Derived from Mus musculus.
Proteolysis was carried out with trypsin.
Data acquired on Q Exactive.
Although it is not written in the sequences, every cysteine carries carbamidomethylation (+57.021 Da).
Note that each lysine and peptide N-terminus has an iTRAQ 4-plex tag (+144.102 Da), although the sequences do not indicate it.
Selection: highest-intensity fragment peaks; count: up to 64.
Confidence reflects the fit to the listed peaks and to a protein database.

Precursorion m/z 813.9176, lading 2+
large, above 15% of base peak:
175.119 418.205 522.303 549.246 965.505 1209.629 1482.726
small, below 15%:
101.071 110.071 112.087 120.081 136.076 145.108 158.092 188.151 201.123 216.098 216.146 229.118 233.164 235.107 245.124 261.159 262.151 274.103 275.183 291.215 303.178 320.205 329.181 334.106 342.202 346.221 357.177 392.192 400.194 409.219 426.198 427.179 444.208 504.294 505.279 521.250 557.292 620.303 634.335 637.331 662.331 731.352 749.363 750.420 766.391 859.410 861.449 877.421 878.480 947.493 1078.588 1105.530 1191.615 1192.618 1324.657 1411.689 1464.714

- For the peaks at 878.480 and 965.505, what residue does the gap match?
  Subtraction gives 87.025, which matches the residue mass of serine (S) (87.032).

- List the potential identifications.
  ASDMLSQLDLFSR
Certainty: very high, 99%

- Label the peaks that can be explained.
  418.21  b3
522.30  y4
549.25  b4
965.51  y8
175.12  y1
1209.63  y10
1078.59  y9
662.33  b5
145.11  whole tag
216.15  b1
188.15  a1
1411.69  y12
245.12  y2-NH3
303.18  b2
637.33  y5
216.10  SQ internal
120.08  Imm-F
521.25  a4
262.15  y2
731.35  b6-H2O
409.22  y3
444.21  SQLD internal
750.42  y6
1105.53  b9
878.48  y7
392.19  y3-NH3
749.36  b6
400.19  b3-H2O
158.09  y1-NH3
1324.66  y11
877.42  b7
357.18  QLD internal
859.41  b7-H2O
634.34  a5
229.12  LD internal
201.12  LS internal
329.18  LSQ internal
342.20  LDL internal
275.18  a2
233.16  LF-CO internal
620.30  y5-NH3
861.45  y7-NH3
504.29  y4-H2O
334.11  SDM internal
947.49  y8-H2O
505.28  y4-NH3
235.11  FS internal
112.09  Imm-R-NH3
261.16  LF internal
1192.62  y10-H2O iso1
1191.62  y10-H2O
101.07  Imm-Q

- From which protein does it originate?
  Immunoglobulin-binding protein 1b (Igbp1b, Q9QZ29), residues 53 to 65.